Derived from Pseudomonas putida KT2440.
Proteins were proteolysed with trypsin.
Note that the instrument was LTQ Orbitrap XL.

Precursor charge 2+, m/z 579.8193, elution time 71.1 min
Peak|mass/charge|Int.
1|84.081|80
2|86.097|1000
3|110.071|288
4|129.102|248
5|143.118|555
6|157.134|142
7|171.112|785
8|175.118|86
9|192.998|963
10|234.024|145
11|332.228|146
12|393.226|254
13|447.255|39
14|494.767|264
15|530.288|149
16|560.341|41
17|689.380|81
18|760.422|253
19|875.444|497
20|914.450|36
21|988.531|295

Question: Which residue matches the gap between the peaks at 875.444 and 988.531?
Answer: The residue mass of leucine or isoleucine (L/I) is 113.084, which matches the gap of 113.087.

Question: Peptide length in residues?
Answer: The peptide has 11 residues.

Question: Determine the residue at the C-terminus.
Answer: K (lysine).

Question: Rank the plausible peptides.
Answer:
* VALDAEIDKGK [0.99]

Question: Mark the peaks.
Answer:
332.228: y3
447.255: y4
560.341: y5
689.380: y6
760.422: y7
875.444: y8
988.531: y9
494.767: y9 2+
530.288: y10 2+
171.112: b2
129.102: y1-H2O
143.118: a2
84.081: immonium K-NH3
86.097: immonium L/I